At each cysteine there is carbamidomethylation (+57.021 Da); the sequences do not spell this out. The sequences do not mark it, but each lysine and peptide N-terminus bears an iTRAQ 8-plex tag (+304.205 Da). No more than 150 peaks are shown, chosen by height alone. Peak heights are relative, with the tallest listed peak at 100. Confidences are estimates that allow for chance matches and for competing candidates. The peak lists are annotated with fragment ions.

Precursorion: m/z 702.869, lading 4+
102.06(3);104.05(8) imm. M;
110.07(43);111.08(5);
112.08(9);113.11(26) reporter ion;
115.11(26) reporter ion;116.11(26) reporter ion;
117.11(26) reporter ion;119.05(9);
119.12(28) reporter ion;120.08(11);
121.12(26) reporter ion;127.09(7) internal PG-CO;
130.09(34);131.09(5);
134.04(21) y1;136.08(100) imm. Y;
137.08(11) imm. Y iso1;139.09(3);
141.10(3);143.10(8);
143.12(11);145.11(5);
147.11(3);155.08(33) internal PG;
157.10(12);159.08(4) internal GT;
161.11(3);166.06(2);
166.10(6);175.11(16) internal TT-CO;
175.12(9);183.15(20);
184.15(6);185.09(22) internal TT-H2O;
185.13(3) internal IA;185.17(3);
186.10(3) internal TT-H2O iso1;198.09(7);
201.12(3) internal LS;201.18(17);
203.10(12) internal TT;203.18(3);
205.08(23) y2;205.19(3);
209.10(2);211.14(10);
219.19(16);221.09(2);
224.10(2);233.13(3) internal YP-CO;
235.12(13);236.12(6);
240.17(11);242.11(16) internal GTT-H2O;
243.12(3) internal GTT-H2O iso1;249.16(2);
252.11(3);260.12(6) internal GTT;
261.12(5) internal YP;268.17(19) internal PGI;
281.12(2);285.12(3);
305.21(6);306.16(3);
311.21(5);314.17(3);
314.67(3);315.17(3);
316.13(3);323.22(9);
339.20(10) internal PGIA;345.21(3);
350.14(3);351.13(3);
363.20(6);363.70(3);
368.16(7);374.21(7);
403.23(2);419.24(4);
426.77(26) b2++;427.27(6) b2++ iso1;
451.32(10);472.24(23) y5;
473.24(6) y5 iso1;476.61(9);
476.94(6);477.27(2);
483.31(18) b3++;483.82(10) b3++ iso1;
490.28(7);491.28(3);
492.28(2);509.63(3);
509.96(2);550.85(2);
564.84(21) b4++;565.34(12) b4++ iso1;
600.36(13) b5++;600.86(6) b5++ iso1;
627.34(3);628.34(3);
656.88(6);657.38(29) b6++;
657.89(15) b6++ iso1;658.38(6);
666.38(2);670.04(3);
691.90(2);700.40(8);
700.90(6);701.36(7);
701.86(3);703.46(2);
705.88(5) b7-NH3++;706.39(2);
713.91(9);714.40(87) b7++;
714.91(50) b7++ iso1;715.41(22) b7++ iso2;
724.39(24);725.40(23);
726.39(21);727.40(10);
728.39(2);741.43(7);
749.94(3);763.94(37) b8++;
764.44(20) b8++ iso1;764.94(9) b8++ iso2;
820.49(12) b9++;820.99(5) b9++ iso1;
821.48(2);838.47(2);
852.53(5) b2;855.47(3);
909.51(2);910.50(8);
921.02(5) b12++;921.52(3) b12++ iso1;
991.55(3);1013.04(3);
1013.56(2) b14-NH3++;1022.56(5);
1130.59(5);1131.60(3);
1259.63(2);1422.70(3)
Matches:
#1 KDLYANNVLSGGTTMYPGIAD (confidence 0.99)
Modified residues: only the fixed ones | Monoisotopic mass: 2807.4625 Da | Matched intensity: 60% | Bond coverage: 12 of 20 | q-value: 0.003 | Order taken from the database: K1-D2, S10-G12, T13-Y16, P17-I19

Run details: The proteins were cleaved with trypsin. The spectra were recorded on Q Exactive.